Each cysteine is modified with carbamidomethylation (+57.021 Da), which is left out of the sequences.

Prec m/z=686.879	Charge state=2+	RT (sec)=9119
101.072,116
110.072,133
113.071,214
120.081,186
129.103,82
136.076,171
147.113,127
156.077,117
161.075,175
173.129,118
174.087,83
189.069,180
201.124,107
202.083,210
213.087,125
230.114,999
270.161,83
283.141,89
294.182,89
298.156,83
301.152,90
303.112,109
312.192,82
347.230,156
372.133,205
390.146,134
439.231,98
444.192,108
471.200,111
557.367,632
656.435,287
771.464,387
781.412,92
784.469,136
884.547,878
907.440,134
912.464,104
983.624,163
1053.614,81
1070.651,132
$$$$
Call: GMNSVLDVPLTVK (confidence 99%)
Mods: none
Calculated mass: 1371.7432 Da
Share of listed intensity explained: 62%
Bonds covered: 9 of 12
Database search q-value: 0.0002
Annotated peaks: 884.547 is y8; 557.367 is y5; 771.464 is y7; 656.435 is y6; 202.083 is int(NS); 372.133 is b4-H2O; 189.069 is b2; 161.075 is a2; 983.624 is y9; 347.230 is y3; 390.146 is b4; 1070.651 is y10; 147.113 is y1; 173.129 is int(TV-CO); 471.200 is b5-H2O; 303.112 is b3; 201.124 is int(TV); 301.152 is int(NSV); 283.141 is int(NSV-H2O); 294.182 is int(PLT-H2O); 174.087 is int(NS-CO); 129.103 is y1-H2O; 312.192 is int(PLT); 1053.614 is y10-NH3

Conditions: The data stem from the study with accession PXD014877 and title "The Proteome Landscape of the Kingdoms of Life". Recorded for this sample: organism: Gallus gallus; fraction: high-pH fraction 7. Cleavage enzyme: trypsin. These are HCD spectra acquired on Q Exactive.